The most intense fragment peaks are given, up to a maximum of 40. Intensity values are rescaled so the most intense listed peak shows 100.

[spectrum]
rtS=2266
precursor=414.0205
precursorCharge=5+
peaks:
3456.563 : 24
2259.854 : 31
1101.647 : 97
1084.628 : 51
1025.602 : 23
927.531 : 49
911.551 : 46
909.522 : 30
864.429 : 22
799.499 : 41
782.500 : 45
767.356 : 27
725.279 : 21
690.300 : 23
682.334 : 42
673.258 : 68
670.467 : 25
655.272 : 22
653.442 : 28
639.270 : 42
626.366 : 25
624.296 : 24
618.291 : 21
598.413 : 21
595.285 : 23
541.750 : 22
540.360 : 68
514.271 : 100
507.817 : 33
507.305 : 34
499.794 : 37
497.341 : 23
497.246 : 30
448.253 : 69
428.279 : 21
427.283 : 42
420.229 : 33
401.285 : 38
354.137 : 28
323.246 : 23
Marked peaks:
y3-NH3 427.283
y4-NH3 540.360
y5-NH3 653.442
y5 670.467
b6-NH3 673.258
b6 690.300
y6-NH3 782.500
y6 799.499
y9-NH3 1084.628
y9 1101.647
Peptide call: QAHHTDKFSSQELILRR [probable, 90%]
Modifications: none | Calculated mass: 2065.0817 Da | Bond coverage: 4 of 16 | Source protein: Protein-glutamine gamma-glutamyltransferase E (TGM3, Q08188) | Taxon: Homo sapiens | Measured neutral mass: 2065.066 Da | Residues whose order the peaks leave open: Q1-D6, K7-F8, S9-Q11, L13-R17

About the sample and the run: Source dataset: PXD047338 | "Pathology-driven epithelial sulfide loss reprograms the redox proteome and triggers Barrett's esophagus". Organism of origin: Homo sapiens. Conditions of this sample: material: esophageal biopsy. Digestion protease: trypsin. Spectrometer: timsTOF Pro 2.